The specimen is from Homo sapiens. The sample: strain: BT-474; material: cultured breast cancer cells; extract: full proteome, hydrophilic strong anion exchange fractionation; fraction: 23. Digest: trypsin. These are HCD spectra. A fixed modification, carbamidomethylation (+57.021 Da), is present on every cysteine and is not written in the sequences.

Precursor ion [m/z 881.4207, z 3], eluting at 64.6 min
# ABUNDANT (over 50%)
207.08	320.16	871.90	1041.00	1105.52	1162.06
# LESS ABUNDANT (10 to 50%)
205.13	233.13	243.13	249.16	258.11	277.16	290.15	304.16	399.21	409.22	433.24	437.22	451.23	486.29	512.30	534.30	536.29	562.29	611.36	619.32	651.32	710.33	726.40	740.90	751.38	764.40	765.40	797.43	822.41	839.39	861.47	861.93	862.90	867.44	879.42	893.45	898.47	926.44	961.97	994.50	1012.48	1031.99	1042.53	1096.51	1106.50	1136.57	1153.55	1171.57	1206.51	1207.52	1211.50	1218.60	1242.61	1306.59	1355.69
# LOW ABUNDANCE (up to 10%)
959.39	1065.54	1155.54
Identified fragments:
- 207.08: b1
- 243.13: LE internal
- 258.11: AEG internal
- 320.16: b2
- 399.21: y3
- 433.24: b3
- 512.30: y4
- 562.29: b4
- 611.36: y5
- 797.43: y7
- 861.93: y16 2+
- 898.47: y8
- 926.44: y17 2+
- 961.97: y18 2+
- 1012.48: y19 2+
- 1031.99: y20-H2O 2+
- 1041.00: y20 2+
- 1042.53: y10
- 1096.51: y21-H2O 2+
- 1105.52: y21 2+
- 1153.55: y11-H2O
- 1162.06: y22 2+
- 1171.57: y11
- 1218.60: y23 2+
- 1242.61: y12
- 1355.69: y13
Rank 1: [Carbamyl]-YLLEGTAETHELAEGSTADVLHSR (99%)
Modifications: carbamylation on the N-terminus
Chemical formula: C112H176N32O42
Calculated monoisotopic mass: 2641.2620 Da
Explained intensity: 53%
Backbone bonds with an ion: 17 of 23
Protein match: Intermembrane lipid transfer protein VPS13C (VPS13C, Q709C8)
Protein's organism: Homo sapiens
Order taken from the database: T9-E11, G15-S16, A18-D19, H22-R24